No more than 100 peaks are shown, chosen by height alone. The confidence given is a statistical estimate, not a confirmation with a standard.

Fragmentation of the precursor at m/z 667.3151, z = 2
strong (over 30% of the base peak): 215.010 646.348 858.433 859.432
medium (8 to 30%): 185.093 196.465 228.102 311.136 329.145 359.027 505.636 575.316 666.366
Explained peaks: y5 at 575.316; y6 +A at 646.348; y8 +PD at 858.433; b3-H2O at 228.102; b4-H2O at 329.145; y8 isotope at 859.432
Peptide call: SGTTEPDAGLTER
Posterior probability: 90%
PTMs: none | Precursor mass error: -0.1 ppm | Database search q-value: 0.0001 | Protein match: 4-aminobutyrate aminotransferase (gabT, P9WQ79) | Protein positions: 388-400 | Protein's organism: Mycobacterium tuberculosis | Observed mass: 1332.616 Da | Order not shown by the fragments: S1-E5, P6-D7, G9-R13

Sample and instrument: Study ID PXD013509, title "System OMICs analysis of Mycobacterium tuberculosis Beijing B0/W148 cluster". The sample was taken from Mycobacterium tuberculosis. The sample: material: cells; medium: Middlebrook 7H9 with OADC; extract: whole-cell lysate, in-gel trypsin digest. Protease for the digest: trypsin. The experiment used Q Exactive as its mass spectrometer.